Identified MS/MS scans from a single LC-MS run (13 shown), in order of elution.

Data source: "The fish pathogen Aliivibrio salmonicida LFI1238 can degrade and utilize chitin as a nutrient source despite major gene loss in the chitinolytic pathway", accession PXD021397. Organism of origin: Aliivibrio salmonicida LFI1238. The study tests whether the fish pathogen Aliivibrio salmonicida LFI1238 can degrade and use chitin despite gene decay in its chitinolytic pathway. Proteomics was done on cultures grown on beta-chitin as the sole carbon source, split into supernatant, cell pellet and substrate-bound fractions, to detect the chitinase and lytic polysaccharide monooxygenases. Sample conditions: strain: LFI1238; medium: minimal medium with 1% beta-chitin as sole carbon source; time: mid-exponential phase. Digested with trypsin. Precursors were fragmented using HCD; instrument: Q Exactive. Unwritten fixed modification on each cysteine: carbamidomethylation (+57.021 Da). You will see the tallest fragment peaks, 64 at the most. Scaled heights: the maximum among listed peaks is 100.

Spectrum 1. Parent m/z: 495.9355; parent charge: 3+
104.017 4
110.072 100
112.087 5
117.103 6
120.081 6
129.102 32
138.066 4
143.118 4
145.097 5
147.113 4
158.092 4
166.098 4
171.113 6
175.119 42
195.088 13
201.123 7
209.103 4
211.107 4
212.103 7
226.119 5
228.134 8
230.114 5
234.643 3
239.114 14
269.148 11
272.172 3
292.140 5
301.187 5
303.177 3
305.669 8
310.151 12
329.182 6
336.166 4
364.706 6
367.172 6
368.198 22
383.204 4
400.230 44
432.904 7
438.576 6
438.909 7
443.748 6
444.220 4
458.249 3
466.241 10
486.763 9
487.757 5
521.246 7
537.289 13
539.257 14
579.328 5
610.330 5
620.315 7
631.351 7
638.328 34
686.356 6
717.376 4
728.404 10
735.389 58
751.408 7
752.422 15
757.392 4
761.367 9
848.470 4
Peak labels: y1 +R at 175.119 | y2 +Q at 303.177 | y3 +P at 400.230 | y4 +H at 537.289 | y4(2+) at 269.148 | y6 +PT at 735.389 | y6(2+) at 368.198 | y12(3+) at 438.576 | b3 +TAH at 310.151 | b4 +G at 367.172 | b6 +TA at 539.257 | b7 +V at 638.328 | b8 +I at 751.408 | b9 +P at 848.470 | y1-NH3 at 158.092 | y3-NH3 at 383.204 | y6-H2O at 717.376 | b3-H2O at 292.140 | b6-H2O at 521.246 | b7-H2O at 620.315 | a2 at 145.097 | a7 at 610.330 | int. AV-CO at 143.118 | int. AV at 171.113 | int. HG at 195.088 | int. AH at 209.103 | int. GTA-H2O at 212.103 | int. PQ at 226.119 | int. GTA at 230.114 | int. TH at 239.114 | int. GTAV at 329.182 | int. PTH at 336.166 | imm H at 110.072 | imm R-NH3 at 112.087 | y12(3+)+i at 438.909
Suggested sequence: TAHGTAVIPTHPQR
Posterior probability: 0.99

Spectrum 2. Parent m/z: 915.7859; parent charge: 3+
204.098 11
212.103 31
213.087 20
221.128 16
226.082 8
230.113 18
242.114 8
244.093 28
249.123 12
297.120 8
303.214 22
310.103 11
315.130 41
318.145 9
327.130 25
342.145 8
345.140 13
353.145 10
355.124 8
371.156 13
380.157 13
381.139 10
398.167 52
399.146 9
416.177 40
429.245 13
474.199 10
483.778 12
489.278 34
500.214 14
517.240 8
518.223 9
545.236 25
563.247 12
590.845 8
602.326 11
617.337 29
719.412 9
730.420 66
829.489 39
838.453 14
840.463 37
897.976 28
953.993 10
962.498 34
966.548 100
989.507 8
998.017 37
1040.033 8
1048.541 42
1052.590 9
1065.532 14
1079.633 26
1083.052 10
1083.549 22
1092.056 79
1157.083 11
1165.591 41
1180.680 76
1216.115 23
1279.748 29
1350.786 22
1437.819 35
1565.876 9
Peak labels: y2 +RK at 303.214 | y4 +GE at 489.278 | y5 +Q at 617.337 | y6 +L at 730.420 | y7 +V at 829.489 | y8 +H at 966.548 | y8(2+) at 483.778 | y9 +I at 1079.633 | y10 +T at 1180.680 | y10(2+) at 590.845 | y11 +V at 1279.748 | y12 +A at 1350.786 | y13 +S at 1437.819 | y13(2+) at 719.412 | y14 +Q at 1565.876 | y15(2+) +N at 840.463 | y16(2+) +D at 897.976 | y17(2+) +E at 962.498 | y18(2+) +A at 998.017 | y19(2+) +T at 1048.541 | y20(2+) +S at 1092.056 | y21(2+) +F at 1165.591 | y22(2+) +T at 1216.115 | b3 +ADQ at 315.130 | b4 +T at 416.177 | b5 +F at 563.247 | y17-NH3(2+) at 953.993 | y18-NH3(2+) at 989.507 | y19-NH3(2+) at 1040.033 | y20-H2O(2+) at 1083.052 | y20-NH3(2+) at 1083.549 | y21-NH3(2+) at 1157.083 | b3-H2O at 297.120 | b4-H2O at 398.167 | b5-H2O at 545.236 | int. QT-H2O at 212.103 | int. TF-CO at 221.128 | int. QT at 230.113 | int. DQ at 244.093 | int. TF at 249.123 | int. DQT-H2O at 327.130 | int. DQT at 345.140
Suggested sequence: ADQTFSTAEDNQSAVTIHVLQGERK
Posterior probability: 0.99

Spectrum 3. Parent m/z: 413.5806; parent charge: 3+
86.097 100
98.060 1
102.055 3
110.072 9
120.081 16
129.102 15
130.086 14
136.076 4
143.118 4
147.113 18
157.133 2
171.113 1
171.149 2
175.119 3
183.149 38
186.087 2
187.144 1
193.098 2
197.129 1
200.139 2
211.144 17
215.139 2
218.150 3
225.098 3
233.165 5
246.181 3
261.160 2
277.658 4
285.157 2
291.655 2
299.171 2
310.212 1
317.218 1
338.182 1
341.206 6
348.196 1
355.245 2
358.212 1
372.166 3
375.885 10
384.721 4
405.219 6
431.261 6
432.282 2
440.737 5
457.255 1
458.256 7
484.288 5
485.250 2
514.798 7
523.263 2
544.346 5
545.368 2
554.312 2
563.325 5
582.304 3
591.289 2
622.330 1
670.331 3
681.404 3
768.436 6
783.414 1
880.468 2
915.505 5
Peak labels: y1 +K at 147.113 | y2 +V at 246.181 | y3 +A at 317.218 | y4 +N at 431.261 | y5 +I at 544.346 | y6 +H at 681.404 | y6(2+) at 341.206 | y7 +S at 768.436 | y7(2+) at 384.721 | y8 +F at 915.505 | y8(2+) at 458.256 | y9(2+) +L at 514.798 | y10(2+) +P at 563.325 | y10(3+) at 375.885 | b2 +IP at 211.144 | b6(2+) at 348.196 | y1-H2O at 129.102 | y1-NH3 at 130.086 | a2 at 183.149 | int. AV-CO at 143.118 | int. AV at 171.113 | int. NA at 186.087 | int. SH at 225.098 | int. LF-CO at 233.165 | int. LF at 261.160 | int. NAV at 285.157 | int. INA at 299.171 | int. SHI at 338.182 | int. PLF at 358.212 | int. FSH at 372.166 | int. LFSH at 485.250 | int. PLFSH at 582.304 | imm L/I at 86.097 | imm H at 110.072 | imm F at 120.081
Suggested sequence: IPLFSHINAVK
Posterior probability: 0.99
Further peaks fit a co-eluting peptide: RVVEPLITLAK/3 at m/z 413.60, with y2 at 218.150 | b3 at 355.245 | y4 at 432.282 | b4 at 484.288 | y5 at 545.368

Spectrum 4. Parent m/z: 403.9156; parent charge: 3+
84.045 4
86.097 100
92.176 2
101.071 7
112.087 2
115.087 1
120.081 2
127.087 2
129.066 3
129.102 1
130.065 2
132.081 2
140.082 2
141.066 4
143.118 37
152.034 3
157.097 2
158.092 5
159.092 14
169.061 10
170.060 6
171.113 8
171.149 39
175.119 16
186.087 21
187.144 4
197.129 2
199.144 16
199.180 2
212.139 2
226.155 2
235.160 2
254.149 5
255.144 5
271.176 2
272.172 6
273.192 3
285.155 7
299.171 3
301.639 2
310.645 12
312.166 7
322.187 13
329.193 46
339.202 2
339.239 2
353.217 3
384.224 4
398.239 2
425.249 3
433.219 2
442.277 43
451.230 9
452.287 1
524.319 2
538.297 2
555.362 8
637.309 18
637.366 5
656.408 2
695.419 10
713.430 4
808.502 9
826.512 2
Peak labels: y1 +R at 175.119 | y2 +P at 272.172 | y3 +G at 329.193 | y4 +L at 442.277 | y5 +I at 555.362 | y6 +T at 656.408 | y7 +G at 713.430 | y8 +L at 826.512 | b2 +VV at 199.144 | b4 +GQ at 384.224 | y1-NH3 at 158.092 | y2-NH3 at 255.144 | y3-NH3 at 312.166 | y4-NH3 at 425.249 | y7-H2O at 695.419 | y8-H2O at 808.502 | b7-H2O at 637.366 | a2 at 171.149 | prec-NH3(3+) at 398.239 | int. VG-CO at 129.102 | int. LG-CO at 143.118 | int. VG at 157.097 | int. LG at 171.113 | int. GQ at 186.087 | int. VGQ at 285.155 | int. GQL at 299.171 | imm Q-NH3 at 84.045 | imm L/I at 86.097 | imm Q at 101.071 | imm R-NH3 at 112.087
Suggested sequence: VVGQLGTILGPR
Posterior probability: 0.99

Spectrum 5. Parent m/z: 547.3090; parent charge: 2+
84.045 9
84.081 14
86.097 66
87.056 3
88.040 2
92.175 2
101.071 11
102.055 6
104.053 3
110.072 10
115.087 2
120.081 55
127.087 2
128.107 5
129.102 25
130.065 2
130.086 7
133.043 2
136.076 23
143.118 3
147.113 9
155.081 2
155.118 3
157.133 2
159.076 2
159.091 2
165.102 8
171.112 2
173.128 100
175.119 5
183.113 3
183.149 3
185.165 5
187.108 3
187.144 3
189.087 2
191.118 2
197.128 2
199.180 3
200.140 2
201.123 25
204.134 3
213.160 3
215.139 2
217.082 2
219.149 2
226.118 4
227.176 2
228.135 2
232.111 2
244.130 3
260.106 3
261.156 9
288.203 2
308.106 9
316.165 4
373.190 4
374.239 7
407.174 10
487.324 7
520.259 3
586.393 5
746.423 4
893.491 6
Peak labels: y1 +K at 147.113 | y2 +N at 261.156 | y3 +L at 374.239 | y4 +L at 487.324 | y5 +V at 586.393 | y6 +C at 746.423 | y7 +F at 893.491 | b2 +TV at 201.123 | y1-H2O at 129.102 | y1-NH3 at 130.086 | y2-NH3 at 244.130 | b2-H2O at 183.113 | a2 at 173.128 | int. VL-CO at 185.165 | int. LL-CO at 199.180 | int. LN-CO at 200.140 | int. VL at 213.160 | int. LL at 227.176 | int. LN at 228.135 | int. CV-CO at 232.111 | int. CV at 260.106 | int. FC at 308.106 | int. CVL at 373.190 | int. VFC at 407.174 | int. FCVL at 520.259 | imm K-NH3 at 84.081 | imm L/I at 86.097 | imm N at 87.056 | imm F at 120.081 | imm C(cam) at 133.043
Suggested sequence: TVFCVLLNK
Posterior probability: 0.99

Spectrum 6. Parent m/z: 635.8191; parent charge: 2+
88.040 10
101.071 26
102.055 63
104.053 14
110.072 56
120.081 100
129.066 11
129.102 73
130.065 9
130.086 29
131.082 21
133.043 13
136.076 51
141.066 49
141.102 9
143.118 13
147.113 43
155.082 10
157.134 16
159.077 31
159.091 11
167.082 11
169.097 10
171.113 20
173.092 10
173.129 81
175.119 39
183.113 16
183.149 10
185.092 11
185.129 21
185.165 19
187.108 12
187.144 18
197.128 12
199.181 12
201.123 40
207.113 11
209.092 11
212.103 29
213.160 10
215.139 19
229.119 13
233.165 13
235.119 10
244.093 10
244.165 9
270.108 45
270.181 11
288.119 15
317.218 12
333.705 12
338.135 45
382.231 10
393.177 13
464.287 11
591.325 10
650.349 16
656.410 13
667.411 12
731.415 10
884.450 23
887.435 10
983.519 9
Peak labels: y1 +K at 147.113 | y3 +GL at 317.218 | y4 +F at 464.287 | y6 +GE at 650.349 | y8 +SF at 884.450 | y9 +V at 983.519 | b2 +GT at 159.077 | b3 +E at 288.119 | y1-H2O at 129.102 | y1-NH3 at 130.086 | b2-H2O at 141.066 | b3-H2O at 270.108 | a2 at 131.082 | imm E at 102.055 | imm F at 120.081
Suggested sequence: GTEVSFGEFGLK
Posterior probability: 0.99

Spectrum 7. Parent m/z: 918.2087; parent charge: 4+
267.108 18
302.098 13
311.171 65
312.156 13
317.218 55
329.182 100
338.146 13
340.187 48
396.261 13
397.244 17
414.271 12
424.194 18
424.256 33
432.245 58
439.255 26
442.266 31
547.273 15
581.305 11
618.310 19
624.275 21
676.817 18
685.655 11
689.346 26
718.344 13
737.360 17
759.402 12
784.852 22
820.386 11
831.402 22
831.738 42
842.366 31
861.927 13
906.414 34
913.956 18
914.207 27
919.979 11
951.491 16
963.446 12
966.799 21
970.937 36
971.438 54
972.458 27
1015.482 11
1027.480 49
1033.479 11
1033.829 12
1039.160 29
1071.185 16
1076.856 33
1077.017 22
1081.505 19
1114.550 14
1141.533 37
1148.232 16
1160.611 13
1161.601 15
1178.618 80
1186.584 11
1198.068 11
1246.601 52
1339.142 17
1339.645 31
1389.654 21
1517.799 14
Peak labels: y3 +AVK at 317.218 | y4 +D at 432.245 | y5 +D at 547.273 | y6 +A at 618.310 | y7 +A at 689.346 | y8 +M at 820.386 | y10 +NF at 1081.505 | y12(2+) +RD at 676.817 | y14(2+) +TD at 784.852 | y15(2+) +D at 842.366 | y16(2+) +K at 906.414 | y17(2+) +E at 970.937 | y18(2+) +I at 1027.480 | y19(2+) +V at 1077.017 | y19(3+) at 718.344 | y20(2+) +E at 1141.533 | y21(2+) +L at 1198.068 | y22(2+) +P at 1246.601 | y22(3+) at 831.402 | y24(2+) +GQ at 1339.142 | y25(2+) +T at 1389.654 | y26(3+) +H at 972.458 | y27(3+) +E at 1015.482 | y28(3+) +A at 1039.160 | y29(3+) +L at 1076.856 | y30(3+) +L at 1114.550 | y31(3+) +T at 1148.232 | b3 +LNT at 329.182 | b4 +L at 442.266 | b11 at 1178.618 | b14 +PLE at 1517.799 | b14(2+) at 759.402 | b3-H2O at 311.171 | b3-NH3 at 312.156 | b4-H2O at 424.256 | b11-H2O at 1160.611 | b11-NH3 at 1161.601 | a4 at 414.271 | prec-NH3(4+) at 913.956 | int. EH at 267.108 | int. ADD at 302.098 | int. AEH at 338.146 | int. PLE at 340.187 | int. HTGQ at 424.194 | int. PLEV at 439.255 | y22(3+)+i at 831.738 | prec-NH3(4+)+i at 914.207 | y17(2+)+i at 971.438 | y24(2+)+i at 1339.645
Suggested sequence: LNTLLAEHTGQPLEVIEKDTDRDNFMAADDAVK
Posterior probability: 0.99

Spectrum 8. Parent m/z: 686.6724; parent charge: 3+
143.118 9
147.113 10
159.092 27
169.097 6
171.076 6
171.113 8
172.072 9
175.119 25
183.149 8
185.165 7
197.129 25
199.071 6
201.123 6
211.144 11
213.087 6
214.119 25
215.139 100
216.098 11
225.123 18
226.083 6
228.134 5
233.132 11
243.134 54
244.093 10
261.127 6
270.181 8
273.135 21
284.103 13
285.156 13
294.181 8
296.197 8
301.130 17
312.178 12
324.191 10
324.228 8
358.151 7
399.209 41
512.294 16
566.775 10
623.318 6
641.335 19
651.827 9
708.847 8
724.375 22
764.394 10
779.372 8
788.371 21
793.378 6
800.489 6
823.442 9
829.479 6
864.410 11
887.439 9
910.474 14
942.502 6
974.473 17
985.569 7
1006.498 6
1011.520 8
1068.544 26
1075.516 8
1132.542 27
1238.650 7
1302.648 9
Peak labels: y1 +R at 175.119 | y2 +H at 312.178 | y3 +S at 399.209 | y4 +I at 512.294 | y5 +E at 641.335 | y6 +M[+15.9949] at 788.371 | y7 +V at 887.439 | y8 +S at 974.473 | y9 +T at 1075.516 | y10 +G at 1132.542 | y10(2+) at 566.775 | y11(2+) +L at 623.318 | y12 +G at 1302.648 | y12(2+) at 651.827 | y13(2+) +N at 708.847 | b2 +EL at 243.134 | y6-CH4SO at 724.375 | y7-CH4SO at 823.442 | y8-CH4SO at 910.474 | y9-CH4SO at 1011.520 | y10-CH4SO at 1068.544 | y12-CH4SO at 1238.650 | y14-NH3(2+) at 793.378 | b2-H2O at 225.123 | b3-H2O at 324.191 | a2 at 215.139 | int. GL-CO at 143.118 | int. GL at 171.113 | int. NG at 172.072 | int. IS at 201.123 | int. VN at 214.119 | int. GLG at 228.134 | int. NW-CO at 273.135 | int. NGL at 285.156 | int. NW at 301.130 | int. WNG at 358.151 | imm W at 159.092
Suggested sequence: ELVNWNGLGTSVM[+15.9949]EISHR
Posterior probability: 0.99

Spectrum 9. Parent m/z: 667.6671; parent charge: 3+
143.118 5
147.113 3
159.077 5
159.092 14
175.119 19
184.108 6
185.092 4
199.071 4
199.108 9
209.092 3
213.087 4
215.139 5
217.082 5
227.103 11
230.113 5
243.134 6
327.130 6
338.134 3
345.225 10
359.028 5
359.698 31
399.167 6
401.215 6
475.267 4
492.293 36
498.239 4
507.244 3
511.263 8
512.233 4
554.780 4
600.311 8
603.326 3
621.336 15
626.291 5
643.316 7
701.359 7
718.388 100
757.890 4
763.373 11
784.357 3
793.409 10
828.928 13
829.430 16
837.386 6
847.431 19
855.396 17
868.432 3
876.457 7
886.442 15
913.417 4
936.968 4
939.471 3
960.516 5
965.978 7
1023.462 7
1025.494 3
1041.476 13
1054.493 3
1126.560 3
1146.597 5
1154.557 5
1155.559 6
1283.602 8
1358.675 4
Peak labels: y1 +R at 175.119 | y3 +GI at 345.225 | y4 +F at 492.293 | y5 +E at 621.336 | y6 +P at 718.388 | y6(2+) at 359.698 | y7 +E at 847.431 | y8 +L at 960.516 | y9 +W at 1146.597 | y11 +PD at 1358.675 | y12(2+) +R at 757.890 | y13(2+) +A at 793.409 | y14(2+) +A at 828.928 | y15(2+) +D at 886.442 | y16(2+) +T at 936.968 | b3 +AGT at 230.113 | b7 at 643.316 | b9 +PD at 855.396 | b10 +W at 1041.476 | b11 +L at 1154.557 | b12 +E at 1283.602 | y4-NH3 at 475.267 | y5-H2O at 603.326 | y6-NH3 at 701.359 | b4-H2O at 327.130 | b7-NH3 at 626.291 | b9-H2O at 837.386 | b10-H2O at 1023.462 | b10-H2O(2+) at 512.233 | a11 at 1126.560 | int. GT at 159.077 | int. PD-CO at 185.092 | int. TD-H2O at 199.071 | int. EP-CO at 199.108 | int. EP-H2O at 209.092 | int. PD at 213.087 | int. LE-CO at 215.139 | int. TD at 217.082 | int. EP at 227.103 | int. LE at 243.134 | int. PDW at 399.167 | imm W at 159.092 | y14(2+)+i at 829.430 | b11+i at 1155.559
Suggested sequence: AGTDAARPDWLEPEFGIR
Posterior probability: 0.99

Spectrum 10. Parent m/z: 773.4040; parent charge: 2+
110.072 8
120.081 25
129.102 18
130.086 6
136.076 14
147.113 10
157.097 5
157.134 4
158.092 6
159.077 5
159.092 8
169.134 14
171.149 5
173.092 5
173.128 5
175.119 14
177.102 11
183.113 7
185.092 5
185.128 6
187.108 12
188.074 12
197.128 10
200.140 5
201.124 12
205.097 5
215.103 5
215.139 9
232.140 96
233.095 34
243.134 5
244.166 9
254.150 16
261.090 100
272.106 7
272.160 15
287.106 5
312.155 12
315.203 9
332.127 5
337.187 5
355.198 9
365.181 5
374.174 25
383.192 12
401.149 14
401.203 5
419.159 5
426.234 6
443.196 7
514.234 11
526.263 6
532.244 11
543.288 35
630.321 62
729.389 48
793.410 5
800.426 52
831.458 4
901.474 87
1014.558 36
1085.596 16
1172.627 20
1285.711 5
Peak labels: y1 +R at 175.119 | y2 +G at 232.140 | y5 +PVD at 543.288 | y6 +S at 630.321 | y7 +V at 729.389 | y8 +A at 800.426 | y9 +T at 901.474 | y10 +L at 1014.558 | y11 +A at 1085.596 | y12 +S at 1172.627 | y13 +L at 1285.711 | b2 +ME at 261.090 | b3 +L at 374.174 | b5 +SA at 532.244 | y1-NH3 at 158.092 | y5-NH3 at 526.263 | b4-H2O at 443.196 | b5-H2O at 514.234 | a2 at 233.095 | int. SP-CO at 157.097 | int. AL-CO at 157.134 | int. SA at 159.077 | int. PV-CO at 169.134 | int. TA at 173.092 | int. LS-CO at 173.128 | int. LS-H2O at 183.113 | int. SP at 185.092 | int. AL at 185.128 | int. VS at 187.108 | int. PV at 197.128 | int. LS at 201.124 | int. VD at 215.103 | int. LT at 215.139 | int. EL at 243.134 | int. LSA-H2O at 254.150 | int. LSA at 272.160 | int. PVD at 312.155 | int. AVSP at 355.198 | int. ELSA at 401.203
Suggested sequence: MELSALTAVSPVDGR
Posterior probability: 0.99

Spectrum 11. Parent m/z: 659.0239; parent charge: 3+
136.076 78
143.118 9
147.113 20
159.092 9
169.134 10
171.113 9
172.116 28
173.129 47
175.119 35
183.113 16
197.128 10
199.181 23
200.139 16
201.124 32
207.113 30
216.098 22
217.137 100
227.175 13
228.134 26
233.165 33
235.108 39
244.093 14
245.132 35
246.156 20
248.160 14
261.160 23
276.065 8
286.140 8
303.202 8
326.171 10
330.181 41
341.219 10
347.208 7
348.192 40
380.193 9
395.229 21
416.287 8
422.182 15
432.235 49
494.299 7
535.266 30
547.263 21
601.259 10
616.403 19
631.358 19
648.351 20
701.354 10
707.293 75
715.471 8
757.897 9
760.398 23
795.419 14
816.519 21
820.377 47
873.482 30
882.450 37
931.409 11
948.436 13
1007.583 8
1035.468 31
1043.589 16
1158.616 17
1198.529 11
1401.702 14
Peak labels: y1 +K at 147.113 | y2 +T at 248.160 | y3 +F at 395.229 | y4 +V at 494.299 | y5 +H at 631.358 | y6 +E at 760.398 | y7 +I at 873.482 | y9 +GI at 1043.589 | y10 +D at 1158.616 | y12 +NE at 1401.702 | y12(2+) at 701.354 | y13(2+) +I at 757.897 | b2 +IS at 201.124 | b3 +F at 348.192 | b2-H2O at 183.113 | b3-H2O at 330.181 | a2 at 173.129 | int. DGI at 286.140 | int. LIN at 341.219 | int. IEH at 380.193
Suggested sequence: ISFLINEDGIIEHVFTK
Posterior probability: 0.99

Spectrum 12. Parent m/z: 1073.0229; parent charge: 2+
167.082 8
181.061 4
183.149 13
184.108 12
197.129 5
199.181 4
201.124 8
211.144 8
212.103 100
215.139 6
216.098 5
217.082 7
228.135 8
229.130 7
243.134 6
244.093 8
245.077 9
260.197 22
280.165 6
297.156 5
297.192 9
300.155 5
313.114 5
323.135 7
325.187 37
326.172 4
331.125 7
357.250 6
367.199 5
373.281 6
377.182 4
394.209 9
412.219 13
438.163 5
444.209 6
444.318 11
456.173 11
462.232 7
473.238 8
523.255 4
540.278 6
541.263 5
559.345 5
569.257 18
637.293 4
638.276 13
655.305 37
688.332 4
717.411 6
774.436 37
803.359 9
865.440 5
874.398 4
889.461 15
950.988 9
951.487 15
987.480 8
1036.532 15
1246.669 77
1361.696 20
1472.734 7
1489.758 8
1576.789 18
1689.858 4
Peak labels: y2 +LK at 260.197 | y3 +I at 373.281 | y4 +A at 444.318 | y5 +D at 559.345 | y7 +GT at 717.411 | y8 +G at 774.436 | y9 +D at 889.461 | y10 +F at 1036.532 | y12 +PL at 1246.669 | y13 +D at 1361.696 | y14 +Q at 1489.758 | y15 +S at 1576.789 | y16 +L at 1689.858 | y18(2+) +PN at 950.988 | b2 +DE at 245.077 | b4 +PN at 456.173 | b5 +L at 569.257 | y14-NH3 at 1472.734 | b4-H2O at 438.163 | b6-H2O at 638.276 | a2 at 217.082 | a5 at 541.263 | int. PL-CO at 183.149 | int. PN-CO at 184.108 | int. LS at 201.124 | int. PL at 211.144 | int. PN at 212.103 | int. SQ at 216.098 | int. NL at 228.135 | int. QD at 244.093 | int. DAI at 300.155 | int. SQD-H2O at 313.114 | int. PNL at 325.187 | int. DPL at 326.172 | int. SQD at 331.125 | int. PNLS at 412.219 | int. LSQD at 444.209 | int. DPLF at 473.238 | int. PNLSQ at 540.278 | int. PNLSQD at 655.305 | y18(2+)+i at 951.487
Suggested sequence: DEPNLSQDPLFDGGTDAILK
Posterior probability: 0.99

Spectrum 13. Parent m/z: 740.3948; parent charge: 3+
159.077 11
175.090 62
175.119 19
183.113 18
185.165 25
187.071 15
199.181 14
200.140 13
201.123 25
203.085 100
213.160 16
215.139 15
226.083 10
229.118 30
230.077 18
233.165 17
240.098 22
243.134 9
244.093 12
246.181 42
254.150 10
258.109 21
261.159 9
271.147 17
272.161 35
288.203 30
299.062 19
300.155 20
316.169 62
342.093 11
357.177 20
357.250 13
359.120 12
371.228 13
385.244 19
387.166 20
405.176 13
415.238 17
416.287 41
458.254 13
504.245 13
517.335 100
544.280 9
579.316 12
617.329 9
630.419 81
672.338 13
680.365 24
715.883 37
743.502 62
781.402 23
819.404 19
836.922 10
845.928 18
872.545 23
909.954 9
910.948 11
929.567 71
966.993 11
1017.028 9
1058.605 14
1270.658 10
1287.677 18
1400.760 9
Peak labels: y2 +VK at 246.181 | y4 +GI at 416.287 | y5 +T at 517.335 | y6 +I at 630.419 | y7 +L at 743.502 | y8 +E at 872.545 | y9 +G at 929.567 | y10 +E at 1058.605 | y12 +DN at 1287.677 | y13 +I at 1400.760 | b2 +AM at 203.085 | b3 +I at 316.169 | b4 +V at 415.238 | b5 +E at 544.280 | b6 +Q at 672.338 | b7 +F at 819.404 | y12-NH3 at 1270.658 | a2 at 175.090 | int. TG at 159.077 | int. IV-CO at 185.165 | int. EG at 187.071 | int. VE-CO at 201.123 | int. IV at 213.160 | int. IT at 215.139 | int. NE-H2O at 226.083 | int. VE at 229.118 | int. DN at 230.077 | int. FI-CO at 233.165 | int. EQ-H2O at 240.098 | int. EL at 243.134 | int. NE at 244.093 | int. ITG-H2O at 254.150 | int. EQ at 258.109 | int. FI at 261.159 | int. ITG at 272.161 | int. GEL at 300.155 | int. VEQ at 357.177 | int. DNE at 359.120 | int. TGIV at 371.228 | int. LITG at 385.244 | int. EQF-H2O at 387.166 | int. EQF at 405.176 | int. VEQF at 504.245
Suggested sequence: AMIVEQFIDNEGELITGIVK
Posterior probability: 0.99